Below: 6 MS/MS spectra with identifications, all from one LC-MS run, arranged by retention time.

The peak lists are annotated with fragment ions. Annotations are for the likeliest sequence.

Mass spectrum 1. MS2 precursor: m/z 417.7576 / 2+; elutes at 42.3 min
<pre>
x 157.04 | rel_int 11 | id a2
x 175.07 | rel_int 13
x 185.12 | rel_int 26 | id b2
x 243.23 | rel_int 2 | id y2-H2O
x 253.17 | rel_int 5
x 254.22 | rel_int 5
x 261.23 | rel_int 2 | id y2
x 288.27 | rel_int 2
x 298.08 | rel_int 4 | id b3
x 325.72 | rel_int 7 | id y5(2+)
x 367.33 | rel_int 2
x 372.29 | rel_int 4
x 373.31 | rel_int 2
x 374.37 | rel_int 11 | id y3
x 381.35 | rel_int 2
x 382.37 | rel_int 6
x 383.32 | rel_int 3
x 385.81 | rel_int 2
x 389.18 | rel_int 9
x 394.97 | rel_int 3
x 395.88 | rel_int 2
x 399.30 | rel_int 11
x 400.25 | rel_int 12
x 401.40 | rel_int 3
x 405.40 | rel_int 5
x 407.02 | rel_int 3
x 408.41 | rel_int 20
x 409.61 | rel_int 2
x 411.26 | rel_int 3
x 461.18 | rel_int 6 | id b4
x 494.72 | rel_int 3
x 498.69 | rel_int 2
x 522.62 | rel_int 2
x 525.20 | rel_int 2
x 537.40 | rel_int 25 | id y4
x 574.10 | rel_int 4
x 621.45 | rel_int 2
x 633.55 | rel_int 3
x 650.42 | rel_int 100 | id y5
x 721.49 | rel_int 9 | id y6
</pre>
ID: LALYINK
Certainty: 0.99
PTMs: none; Explained intensity: 59%; From protein: Small ribosomal subunit protein bS20 (rpsT, Q8A276); Stretches of unproven order: N6-K7

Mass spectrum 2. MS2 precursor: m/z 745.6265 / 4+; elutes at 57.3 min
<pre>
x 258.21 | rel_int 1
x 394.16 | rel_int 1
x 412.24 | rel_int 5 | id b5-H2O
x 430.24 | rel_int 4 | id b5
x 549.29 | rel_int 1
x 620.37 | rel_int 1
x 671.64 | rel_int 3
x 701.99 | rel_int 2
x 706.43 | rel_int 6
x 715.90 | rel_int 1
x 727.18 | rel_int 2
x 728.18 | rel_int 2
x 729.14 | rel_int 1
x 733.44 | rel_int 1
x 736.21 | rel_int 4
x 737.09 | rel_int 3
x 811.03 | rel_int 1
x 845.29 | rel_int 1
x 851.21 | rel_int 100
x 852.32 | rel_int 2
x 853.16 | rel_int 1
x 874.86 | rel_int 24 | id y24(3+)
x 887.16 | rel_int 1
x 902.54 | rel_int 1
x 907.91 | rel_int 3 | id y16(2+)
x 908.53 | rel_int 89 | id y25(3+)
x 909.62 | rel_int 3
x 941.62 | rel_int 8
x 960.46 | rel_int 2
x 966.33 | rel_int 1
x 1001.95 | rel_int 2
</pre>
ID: TGVTAPAINVIENDKDYKVEMAAPGM[Oxidation]TK
Certainty: 0.85
PTMs: oxidation on M26; Explained intensity: 45%; From protein: Hsp20/alpha crystallin family protein (DW011_06320, A0A0P0FDI3); Stretches of unproven order: T1-V3, P6-E12, N13-K28

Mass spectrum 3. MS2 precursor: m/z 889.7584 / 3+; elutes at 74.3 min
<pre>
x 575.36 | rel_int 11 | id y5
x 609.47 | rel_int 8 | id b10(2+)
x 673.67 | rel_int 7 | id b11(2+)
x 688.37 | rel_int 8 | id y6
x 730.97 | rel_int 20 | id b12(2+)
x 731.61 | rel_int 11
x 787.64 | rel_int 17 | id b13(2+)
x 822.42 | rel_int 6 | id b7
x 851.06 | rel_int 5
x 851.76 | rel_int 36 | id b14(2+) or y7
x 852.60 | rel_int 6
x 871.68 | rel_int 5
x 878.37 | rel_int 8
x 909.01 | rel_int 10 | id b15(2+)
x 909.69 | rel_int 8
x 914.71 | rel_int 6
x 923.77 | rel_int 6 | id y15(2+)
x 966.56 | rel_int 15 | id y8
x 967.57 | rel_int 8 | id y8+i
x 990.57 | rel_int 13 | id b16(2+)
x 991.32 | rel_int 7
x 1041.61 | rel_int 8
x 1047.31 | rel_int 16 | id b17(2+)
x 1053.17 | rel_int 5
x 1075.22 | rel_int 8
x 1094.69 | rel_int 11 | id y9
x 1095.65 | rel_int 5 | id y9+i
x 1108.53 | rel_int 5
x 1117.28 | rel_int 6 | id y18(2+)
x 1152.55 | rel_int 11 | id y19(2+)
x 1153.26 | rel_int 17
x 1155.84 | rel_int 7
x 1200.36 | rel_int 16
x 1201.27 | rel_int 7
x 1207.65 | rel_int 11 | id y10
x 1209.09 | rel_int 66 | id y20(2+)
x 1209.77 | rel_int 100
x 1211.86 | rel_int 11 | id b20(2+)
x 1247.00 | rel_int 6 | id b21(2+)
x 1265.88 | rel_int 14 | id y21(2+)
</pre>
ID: HILAEEEEHEQDLQDYLTDIAR
Certainty: 0.99
PTMs: none; Explained intensity: 58%; From protein: Ferritin (BatF92_03190, A0A0P0EWR5); Stretches of unproven order: E8-E10, T18-I20

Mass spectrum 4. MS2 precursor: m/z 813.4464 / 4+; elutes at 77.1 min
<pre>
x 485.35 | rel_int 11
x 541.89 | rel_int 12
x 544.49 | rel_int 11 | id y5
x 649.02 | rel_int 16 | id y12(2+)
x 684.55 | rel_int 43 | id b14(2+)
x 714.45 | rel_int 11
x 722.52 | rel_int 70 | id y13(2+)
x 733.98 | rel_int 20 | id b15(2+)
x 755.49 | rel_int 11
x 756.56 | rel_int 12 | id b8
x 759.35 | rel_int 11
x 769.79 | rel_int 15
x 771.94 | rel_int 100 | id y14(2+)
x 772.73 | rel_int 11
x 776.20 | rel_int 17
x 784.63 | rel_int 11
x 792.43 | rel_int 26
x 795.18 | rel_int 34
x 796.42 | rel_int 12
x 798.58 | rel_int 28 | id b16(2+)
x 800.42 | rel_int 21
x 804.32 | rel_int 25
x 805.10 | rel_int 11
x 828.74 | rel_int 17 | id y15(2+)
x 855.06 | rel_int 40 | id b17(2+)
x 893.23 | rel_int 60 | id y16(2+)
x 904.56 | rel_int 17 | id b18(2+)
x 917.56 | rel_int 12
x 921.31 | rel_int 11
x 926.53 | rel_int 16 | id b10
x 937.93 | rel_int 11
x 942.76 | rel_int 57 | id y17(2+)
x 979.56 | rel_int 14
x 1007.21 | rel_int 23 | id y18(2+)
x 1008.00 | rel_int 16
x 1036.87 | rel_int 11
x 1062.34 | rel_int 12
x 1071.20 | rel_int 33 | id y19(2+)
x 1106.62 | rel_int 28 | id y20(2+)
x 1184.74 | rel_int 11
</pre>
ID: VGGDGKEIGLIAQEVELVFPNLVLTDPDGKK
Certainty: 0.90
PTMs: none; Explained intensity: 63%; From protein: Tail fiber domain-containing protein (GAN91_03070, A0A1G1U954); Stretches of unproven order: V1-I8, G9-L10, P20-D26, P27-K31

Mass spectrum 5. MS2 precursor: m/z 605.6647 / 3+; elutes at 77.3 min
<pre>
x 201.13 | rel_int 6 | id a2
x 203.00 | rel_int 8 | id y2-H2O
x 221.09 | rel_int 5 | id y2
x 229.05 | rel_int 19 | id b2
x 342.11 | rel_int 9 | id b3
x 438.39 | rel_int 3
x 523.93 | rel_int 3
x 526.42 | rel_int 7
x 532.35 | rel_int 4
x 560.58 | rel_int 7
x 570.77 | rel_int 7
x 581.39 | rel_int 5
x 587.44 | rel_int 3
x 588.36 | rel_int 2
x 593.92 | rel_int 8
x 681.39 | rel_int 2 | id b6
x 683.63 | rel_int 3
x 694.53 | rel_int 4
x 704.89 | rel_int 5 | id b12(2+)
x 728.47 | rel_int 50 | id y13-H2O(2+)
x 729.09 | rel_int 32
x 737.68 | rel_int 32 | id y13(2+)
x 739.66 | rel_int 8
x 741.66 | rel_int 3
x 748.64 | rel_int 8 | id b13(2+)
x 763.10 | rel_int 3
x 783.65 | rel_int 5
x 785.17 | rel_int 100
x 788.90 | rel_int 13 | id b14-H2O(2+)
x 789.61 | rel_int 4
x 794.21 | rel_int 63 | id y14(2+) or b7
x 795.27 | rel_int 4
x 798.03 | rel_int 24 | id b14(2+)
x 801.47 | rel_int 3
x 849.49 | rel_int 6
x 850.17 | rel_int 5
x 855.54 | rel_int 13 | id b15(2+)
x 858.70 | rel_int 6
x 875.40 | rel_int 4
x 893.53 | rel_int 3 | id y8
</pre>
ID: VEIPELLKPLFESVDS
Certainty: 0.99
PTMs: none; Explained intensity: 52%; Stretches of unproven order: V1-E2, P4-L6, L7-K8, P9-E12

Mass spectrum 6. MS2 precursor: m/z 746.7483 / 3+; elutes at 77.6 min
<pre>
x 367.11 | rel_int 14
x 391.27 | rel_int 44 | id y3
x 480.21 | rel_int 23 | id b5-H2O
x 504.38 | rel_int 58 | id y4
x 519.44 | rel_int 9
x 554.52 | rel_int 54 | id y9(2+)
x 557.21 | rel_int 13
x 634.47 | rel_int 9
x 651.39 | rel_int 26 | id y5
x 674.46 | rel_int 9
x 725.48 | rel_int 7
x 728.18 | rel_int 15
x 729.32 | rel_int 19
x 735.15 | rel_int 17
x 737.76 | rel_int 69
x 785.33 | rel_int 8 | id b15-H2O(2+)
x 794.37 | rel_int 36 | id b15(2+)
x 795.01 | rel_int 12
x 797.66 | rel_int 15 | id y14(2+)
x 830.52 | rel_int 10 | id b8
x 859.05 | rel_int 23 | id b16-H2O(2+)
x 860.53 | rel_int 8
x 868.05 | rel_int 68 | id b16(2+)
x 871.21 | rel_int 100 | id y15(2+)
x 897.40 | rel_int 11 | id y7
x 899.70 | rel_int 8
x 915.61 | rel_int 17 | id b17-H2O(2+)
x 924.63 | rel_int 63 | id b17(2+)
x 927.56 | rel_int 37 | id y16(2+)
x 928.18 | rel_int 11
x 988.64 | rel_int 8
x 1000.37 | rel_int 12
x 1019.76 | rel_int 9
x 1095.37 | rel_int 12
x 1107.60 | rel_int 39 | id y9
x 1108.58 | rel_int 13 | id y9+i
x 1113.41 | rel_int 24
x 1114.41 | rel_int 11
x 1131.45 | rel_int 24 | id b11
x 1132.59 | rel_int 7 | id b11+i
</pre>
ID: ELAALFNATSIPLFVFIPM[Oxidation]K
Certainty: 0.90
PTMs: oxidation on M19; Explained intensity: 70%; Stretches of unproven order: E1-A4, N7-A8, T9-I11, P12-L13, F14-V15, P18-K20

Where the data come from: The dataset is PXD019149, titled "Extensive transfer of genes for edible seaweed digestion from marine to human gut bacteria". The sample under study is from Bacteroides thetaiotaomicron. Bacteroides thetaiotaomicron strain 3731 was grown on seaweed-derived carrageenan or galactose as the sole carbon source, in triplicate. Soluble, secreted and membrane proteomes were enriched and analysed by LC-MS/MS to find proteins used in seaweed polysaccharide degradation. Cells harvested in mid-exponential phase; soluble proteome by sonication, then SDS-PAGE with 10 gel slices and trypsin digestion; nano-UPLC C18 reversed-phase on LTQ-Orbitrap. Sample conditions: strain: 3731. Enzyme: trypsin. Instrument: LTQ Orbitrap Classic, CID. Low-resolution MS/MS; allow 0.5 m/z on fragment masses.